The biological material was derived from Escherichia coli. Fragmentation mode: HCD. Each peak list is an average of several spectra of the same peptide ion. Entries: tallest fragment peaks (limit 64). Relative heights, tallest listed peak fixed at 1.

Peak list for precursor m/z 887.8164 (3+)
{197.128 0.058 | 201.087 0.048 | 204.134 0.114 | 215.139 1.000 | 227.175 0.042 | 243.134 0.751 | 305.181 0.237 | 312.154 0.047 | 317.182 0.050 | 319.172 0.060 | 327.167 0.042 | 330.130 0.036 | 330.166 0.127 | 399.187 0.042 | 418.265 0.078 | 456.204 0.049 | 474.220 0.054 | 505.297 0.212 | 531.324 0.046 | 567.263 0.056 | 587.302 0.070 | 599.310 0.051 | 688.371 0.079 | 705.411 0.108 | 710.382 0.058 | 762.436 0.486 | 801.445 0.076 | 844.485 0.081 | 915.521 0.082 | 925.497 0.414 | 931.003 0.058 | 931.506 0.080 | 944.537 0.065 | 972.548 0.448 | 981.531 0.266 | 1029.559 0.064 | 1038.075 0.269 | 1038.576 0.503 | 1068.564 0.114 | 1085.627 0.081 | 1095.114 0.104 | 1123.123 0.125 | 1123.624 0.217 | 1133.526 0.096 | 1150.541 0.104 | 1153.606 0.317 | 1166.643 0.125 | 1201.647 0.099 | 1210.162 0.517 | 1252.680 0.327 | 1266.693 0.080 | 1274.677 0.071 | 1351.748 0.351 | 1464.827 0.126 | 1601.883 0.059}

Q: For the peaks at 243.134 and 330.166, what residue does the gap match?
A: The peaks are 87.032 apart, matching serine (S) with residue mass 87.032.

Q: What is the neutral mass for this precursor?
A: Evaluating 3 × (m/z − 1.00728) gives 2660.427 Da.

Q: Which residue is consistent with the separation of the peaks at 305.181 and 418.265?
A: Observed 113.084, residue mass 113.084, matched to leucine or isoleucine (L/I).

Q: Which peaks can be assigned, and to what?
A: y2 = 204.134; a2 = 215.139; internal-LL = 227.175; b2 = 243.134; y3 = 305.181; b3-H2O = 312.154; b3 = 330.166; b4-H2O = 399.187; y4 = 418.265; b5-H2O = 456.204; b5 = 474.220; y5 = 505.297; b6 = 587.302; b12++ = 599.310; y7 = 705.411; y8 = 762.436; y9 = 925.497; y18++ = 931.003; y18++ M+1 = 931.506; y19++ = 981.531; y20-NH3++ = 1029.559; y20++ = 1038.075; y10 = 1038.576; y22++ = 1123.123; y22++ M+1 = 1123.624; y11 = 1153.606; y23++ = 1166.643; y24-NH3++ = 1201.647; y24++ = 1210.162; y12 = 1252.680; y25++ = 1274.677; y13 = 1351.748; y14 = 1464.827; y15 = 1601.883

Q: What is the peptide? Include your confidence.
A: LESSGLLTATSHIVVDLYGSLSLTGK
Confidence: high, 99%